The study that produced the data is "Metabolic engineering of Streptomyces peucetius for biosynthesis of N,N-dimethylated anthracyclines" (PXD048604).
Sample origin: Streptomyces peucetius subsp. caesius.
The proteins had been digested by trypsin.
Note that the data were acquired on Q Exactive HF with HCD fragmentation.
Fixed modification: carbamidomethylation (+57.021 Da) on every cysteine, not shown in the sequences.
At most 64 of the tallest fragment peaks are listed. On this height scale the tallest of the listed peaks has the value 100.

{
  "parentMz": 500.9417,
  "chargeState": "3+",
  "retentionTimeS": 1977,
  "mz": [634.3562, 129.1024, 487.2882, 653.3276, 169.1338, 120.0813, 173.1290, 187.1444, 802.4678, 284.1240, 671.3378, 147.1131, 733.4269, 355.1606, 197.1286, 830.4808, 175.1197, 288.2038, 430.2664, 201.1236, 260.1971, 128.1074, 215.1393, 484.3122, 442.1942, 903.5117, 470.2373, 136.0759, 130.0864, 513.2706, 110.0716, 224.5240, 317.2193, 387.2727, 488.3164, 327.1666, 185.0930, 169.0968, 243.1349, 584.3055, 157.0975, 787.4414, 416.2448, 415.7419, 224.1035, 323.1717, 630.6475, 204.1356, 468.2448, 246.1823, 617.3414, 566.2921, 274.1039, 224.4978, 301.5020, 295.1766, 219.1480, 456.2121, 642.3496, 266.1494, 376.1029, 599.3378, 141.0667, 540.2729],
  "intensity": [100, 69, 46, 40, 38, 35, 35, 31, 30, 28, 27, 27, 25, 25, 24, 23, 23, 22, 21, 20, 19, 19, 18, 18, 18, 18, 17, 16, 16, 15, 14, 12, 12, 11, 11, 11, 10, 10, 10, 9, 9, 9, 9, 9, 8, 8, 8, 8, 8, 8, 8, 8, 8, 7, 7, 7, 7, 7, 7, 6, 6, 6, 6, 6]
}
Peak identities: y1 at 147.1131; y2 at 246.1823; y4 at 430.2664; y5 at 487.2882; y6 at 634.3562; y7 at 733.4269; y8 at 830.4808; y8^2 at 415.7419; b5 at 513.2706; b6 at 584.3055; b7 at 671.3378; y1-18 at 129.1024; y1-17 at 130.0864; b6-18 at 566.2921; b7-18 at 653.3276; b7-18^2 at 327.1666; internal-DAS at 274.1039; internal-PAD at 284.1240; internal-PADA at 355.1606; internal-PADAS at 442.1942; Imm-F at 120.0813; y8^2 13C at 416.2448
Peptide matches:
1) KTPADASPVFGPSVK (0.99)
Elemental formula: C68H109N17O21
Precursor error: +3.2 ppm
Share of listed intensity explained: 50%
Bonds covered: 9 of 14
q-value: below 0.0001